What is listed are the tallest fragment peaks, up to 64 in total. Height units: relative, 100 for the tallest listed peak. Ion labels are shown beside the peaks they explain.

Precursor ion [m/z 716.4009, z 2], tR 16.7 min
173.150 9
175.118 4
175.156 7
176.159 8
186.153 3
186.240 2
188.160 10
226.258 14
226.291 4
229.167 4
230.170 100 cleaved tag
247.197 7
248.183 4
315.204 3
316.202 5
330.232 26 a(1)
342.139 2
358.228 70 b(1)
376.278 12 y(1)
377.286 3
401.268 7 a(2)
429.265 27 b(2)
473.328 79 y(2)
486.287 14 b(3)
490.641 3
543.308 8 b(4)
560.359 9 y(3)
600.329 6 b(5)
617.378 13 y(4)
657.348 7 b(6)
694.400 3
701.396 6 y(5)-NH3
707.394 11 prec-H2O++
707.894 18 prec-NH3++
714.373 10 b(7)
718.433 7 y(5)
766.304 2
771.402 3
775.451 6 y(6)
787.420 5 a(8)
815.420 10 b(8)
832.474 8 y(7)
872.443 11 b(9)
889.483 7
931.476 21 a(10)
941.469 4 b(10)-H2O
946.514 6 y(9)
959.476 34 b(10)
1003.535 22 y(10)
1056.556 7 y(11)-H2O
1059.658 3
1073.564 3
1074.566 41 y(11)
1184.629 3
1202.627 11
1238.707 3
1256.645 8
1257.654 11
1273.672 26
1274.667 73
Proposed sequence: (tmt)-QAGGGGGTGSPK(tmt) (0.99)
Modifications: a TMT 6/10/11-plex tag on the N-terminus and a TMT 6/10/11-plex tag on K12 | Theoretical neutral mass: 1430.7883 Da | Mass error: -0.8 ppm | Protein: Laminin subunit beta-3 (LAMB3, Q13751) | Protein's organism: Homo sapiens | Stretches of unproven order: none

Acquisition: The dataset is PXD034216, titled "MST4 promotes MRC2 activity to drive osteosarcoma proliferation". This one is from Homo sapiens. Conditions of this sample: strain: SaOS-2; material: osteosarcoma cells; tmt mix: MST4 overexpression and empty vector control, three replicates each. Protein cleavage by trypsin. MS2 spectra: HCD, acquired on Orbitrap Fusion.